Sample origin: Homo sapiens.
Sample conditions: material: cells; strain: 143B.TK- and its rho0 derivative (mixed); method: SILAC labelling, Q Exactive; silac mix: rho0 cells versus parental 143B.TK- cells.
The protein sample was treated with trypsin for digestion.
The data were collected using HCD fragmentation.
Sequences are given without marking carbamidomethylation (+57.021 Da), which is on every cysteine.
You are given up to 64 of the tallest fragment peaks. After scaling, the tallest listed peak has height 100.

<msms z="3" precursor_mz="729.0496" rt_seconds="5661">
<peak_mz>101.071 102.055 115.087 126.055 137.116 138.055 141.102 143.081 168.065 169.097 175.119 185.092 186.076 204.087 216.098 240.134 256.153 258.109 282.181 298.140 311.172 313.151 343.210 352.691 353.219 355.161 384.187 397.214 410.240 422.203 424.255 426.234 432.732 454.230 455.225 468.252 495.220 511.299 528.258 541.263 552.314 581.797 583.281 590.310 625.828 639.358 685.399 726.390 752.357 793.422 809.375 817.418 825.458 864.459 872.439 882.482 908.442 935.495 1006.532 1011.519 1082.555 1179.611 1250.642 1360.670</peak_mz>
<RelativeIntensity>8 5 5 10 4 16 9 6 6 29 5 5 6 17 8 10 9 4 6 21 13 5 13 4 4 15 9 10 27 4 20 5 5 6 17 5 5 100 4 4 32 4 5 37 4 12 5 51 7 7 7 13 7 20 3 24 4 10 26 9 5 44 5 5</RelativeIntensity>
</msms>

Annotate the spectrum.
| m/z | ion |
|---|---|
| 175.119 | y1+ +R |
| 343.210 | y3+ +PA |
| 511.299 | y5+ +PA |
| 256.153 | y5++ |
| 639.358 | y6+ +Q |
| 726.390 | y7+ +S |
| 825.458 | y8+ +V |
| 882.482 | y9+ +G |
| 1011.519 | y10+ +E |
| 1082.555 | y11+ +A |
| 1179.611 | y12+ +P |
| 590.310 | y12++ |
| 1250.642 | y13+ +A |
| 625.828 | y13++ |
| 817.418 | y17++ |
| 143.081 | b2+ +AA |
| 240.134 | b3+ +P |
| 311.172 | b4+ +A |
| 424.255 | b5+ +L |
| 552.314 | b6+ +Q |
| 864.459 | b9+ +PSQ |
| 935.495 | b10+ +A |
| 1006.532 | b11+ +A |
| 581.797 | y12-NH3++ |
| 872.439 | y18-H2O++ |
| 115.087 | a2+ |
| 141.102 | int(AP-CO) |
| 169.097 | int(AP) |
| 185.092 | int(PS) |
| 216.098 | int(SQ) |
| 258.109 | int(AEG) |
| 282.181 | int(PAL) |
| 298.140 | int(PAE) |
| 313.151 | int(QPS) |
| 353.219 | int(APAL) |
| 355.161 | int(PAEG) |
| 384.187 | int(PSQA) |
| 410.240 | int(PALQ) |
| 426.234 | int(LQPS) |
| 454.230 | int(PAEGV) |
| 455.225 | int(PSQAA) |
| 541.263 | int(PAEGVS) |
| 101.071 | imm Q |
| 102.055 | imm E |

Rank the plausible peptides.
AAPALQPSQAAPAEGVSQPAPAR, very strong

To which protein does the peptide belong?
Double homeobox protein 4-like protein 2 (DUX4L2, P0CJ85), residues 214 to 236; number of other genes with the same peptide: 5.

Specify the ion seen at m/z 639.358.
m/z 639.358, ion y6+, the last 6 residues (QPAPAR), charge 1+.

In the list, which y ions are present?
y1, y3, y5, y6, y7, y8, y9, y10, y11, y12, y13 and y17.

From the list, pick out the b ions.
b2, b3, b4, b5, b6, b9, b10 and b11.